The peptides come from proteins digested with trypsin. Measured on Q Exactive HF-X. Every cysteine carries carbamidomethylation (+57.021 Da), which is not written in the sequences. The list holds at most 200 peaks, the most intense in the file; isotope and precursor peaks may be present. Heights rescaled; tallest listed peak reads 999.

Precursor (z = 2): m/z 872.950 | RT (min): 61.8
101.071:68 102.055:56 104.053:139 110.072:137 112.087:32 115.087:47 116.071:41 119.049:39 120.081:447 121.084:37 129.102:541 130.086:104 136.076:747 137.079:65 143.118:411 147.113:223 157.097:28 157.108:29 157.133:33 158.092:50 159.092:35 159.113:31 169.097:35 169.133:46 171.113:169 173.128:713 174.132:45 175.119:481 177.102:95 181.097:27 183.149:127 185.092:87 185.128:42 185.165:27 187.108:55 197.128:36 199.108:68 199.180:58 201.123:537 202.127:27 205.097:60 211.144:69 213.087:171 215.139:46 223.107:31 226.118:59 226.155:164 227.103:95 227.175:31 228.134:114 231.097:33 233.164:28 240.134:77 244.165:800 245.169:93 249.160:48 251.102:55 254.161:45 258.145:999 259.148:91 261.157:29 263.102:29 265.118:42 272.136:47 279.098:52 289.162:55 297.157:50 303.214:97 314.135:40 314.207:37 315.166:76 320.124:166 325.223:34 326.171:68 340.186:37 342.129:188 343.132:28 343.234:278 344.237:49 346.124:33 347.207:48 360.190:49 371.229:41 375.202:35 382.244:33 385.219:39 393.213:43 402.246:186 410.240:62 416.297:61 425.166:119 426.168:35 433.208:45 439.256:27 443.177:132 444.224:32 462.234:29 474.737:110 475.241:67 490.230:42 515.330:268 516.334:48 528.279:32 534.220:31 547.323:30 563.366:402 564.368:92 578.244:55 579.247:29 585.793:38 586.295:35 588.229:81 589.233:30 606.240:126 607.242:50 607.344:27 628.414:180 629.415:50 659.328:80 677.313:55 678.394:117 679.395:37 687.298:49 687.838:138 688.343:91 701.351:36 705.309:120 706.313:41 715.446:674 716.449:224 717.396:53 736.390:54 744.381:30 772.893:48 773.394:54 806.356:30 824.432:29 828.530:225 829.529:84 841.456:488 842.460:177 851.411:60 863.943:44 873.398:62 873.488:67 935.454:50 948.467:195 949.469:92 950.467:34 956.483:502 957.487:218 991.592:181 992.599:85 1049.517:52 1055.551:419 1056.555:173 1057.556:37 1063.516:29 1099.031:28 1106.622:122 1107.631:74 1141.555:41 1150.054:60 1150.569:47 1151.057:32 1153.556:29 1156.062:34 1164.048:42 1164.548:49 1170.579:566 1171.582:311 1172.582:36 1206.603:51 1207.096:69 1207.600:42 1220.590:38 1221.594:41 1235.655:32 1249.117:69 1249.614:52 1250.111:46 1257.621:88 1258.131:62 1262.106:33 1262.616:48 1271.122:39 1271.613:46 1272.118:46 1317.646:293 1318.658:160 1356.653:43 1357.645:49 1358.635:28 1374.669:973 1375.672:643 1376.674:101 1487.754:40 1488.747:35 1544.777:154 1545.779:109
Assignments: 112.087 (immonium R-NH3); 120.081 (immonium F); 121.084 (immonium F 13C); 136.076 (immonium Y); 137.079 (immonium Y 13C); 143.118 (LG-CO internal); 157.108 (y1-H2O); 158.092 (y1-NH3); 171.113 (LG internal); 173.128 (a2); 174.132 (a2 13C); 175.119 (y1); 177.102 (GF-CO internal); 201.123 (b2); 202.127 (b2 13C); 205.097 (GF internal); 228.134 (GIG internal); 240.134 (b3-H2O); 251.102 (DY-CO internal); 258.145 (b3); 259.148 (b3 13C); 263.102 (FD internal); 279.098 (DY internal); 303.214 (y2); 320.124 (GFD internal); 343.234 (a4); 344.237 (a4 13C); 371.229 (b4); 375.202 (GIGF internal); 410.240 (b5-H2O); 416.297 (y3); 426.168 (YDF internal); 433.208 (IGFD internal); 528.279 (y8++); 563.366 (y4); 564.368 (y4 13C); 585.793 (y9++); 586.295 (y9++ 13C); 659.328 (y10++); 678.394 (y5); 679.395 (y5 13C); 687.838 (y11++); 688.343 (y11++ 13C); 744.381 (y12++); 772.893 (y13++); 773.394 (y13++ 13C); 824.432 (y6-NH3); 841.456 (y6); 842.460 (y6 13C); 863.943 (p-H2O++); 956.483 (y7); 957.487 (y7 13C); 1055.551 (y8); 1056.555 (y8 13C); 1057.556 (y8 13C2); 1153.556 (y9-NH3); 1170.579 (y9); 1171.582 (y9 13C); 1172.582 (y9 13C2); 1317.646 (y10); 1318.658 (y10 13C); 1356.653 (y11-H2O); 1357.645 (y11-NH3); 1374.669 (y11); 1375.672 (y11 13C); 1376.674 (y11 13C2); 1487.754 (y12); 1488.747 (y12 13C); 1544.777 (y13); 1545.779 (y13 13C)
Matches:
* SLGIGFDVDYDFLKR	almost certain
Modifications: none | Molecular formula: C81H121N19O24 | Monoisotopic mass: 1743.8832 Da | Intensity explained: 55% | Observed mass: 1743.885 Da | Cleavage: one end was not made by the enzyme | Stretches of unproven order: S1-L2